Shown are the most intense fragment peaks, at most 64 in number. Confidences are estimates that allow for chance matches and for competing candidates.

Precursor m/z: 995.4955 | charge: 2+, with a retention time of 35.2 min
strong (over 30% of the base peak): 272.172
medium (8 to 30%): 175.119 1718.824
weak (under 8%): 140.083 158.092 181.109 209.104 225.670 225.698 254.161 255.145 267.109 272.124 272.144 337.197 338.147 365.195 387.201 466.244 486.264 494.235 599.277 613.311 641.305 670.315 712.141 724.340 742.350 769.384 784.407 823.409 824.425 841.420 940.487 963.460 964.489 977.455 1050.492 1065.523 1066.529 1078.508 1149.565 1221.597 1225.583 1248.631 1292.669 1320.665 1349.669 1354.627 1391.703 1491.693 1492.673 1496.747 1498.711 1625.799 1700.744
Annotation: 158.092 y1-NH3, 175.119 y1, 181.109 internal AH-CO, 209.104 internal AH, 254.161 y2-H2O, 255.145 y2-NH3, 267.109 internal HE, 272.172 y2, 337.197 a4, 338.147 internal AHE, 365.195 b4, 387.201 y3, 494.235 b5, 599.277 y5, 613.311 a6, 641.305 b6, 670.315 y6, 724.340 b7-H2O, 742.350 b7, 769.384 y7, 823.409 b8-H2O, 841.420 b8, 940.487 b9, 963.460 y9, 1050.492 y10, 1066.529 b11-H2O, 1149.565 y11, 1221.597 b12, 1248.631 y12, 1292.669 a13, 1320.665 b13, 1349.669 y13, 1391.703 b14, 1496.747 y14, 1625.799 y15, 1718.824 b17
Peptide call: GVAHEFTVVSGHVAPDDPR (prob. 0.99)
Elemental formula: C87H132N26O28
Monoisotopic mass: 1988.9704 Da
Precursor mass error: +3.0 ppm
Matched intensity: 88%
Cleavages seen: 13 of 18
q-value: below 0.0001
Measured neutral mass: 1988.976 Da
Order not shown by the fragments: G1-H4, G11-H12, P15-D16

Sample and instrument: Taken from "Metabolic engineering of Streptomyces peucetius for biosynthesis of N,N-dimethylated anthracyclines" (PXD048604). The sample comes from Streptomyces peucetius subsp. caesius. Proteolytic enzyme: trypsin. Spectra were recorded on Q Exactive HF using HCD fragmentation.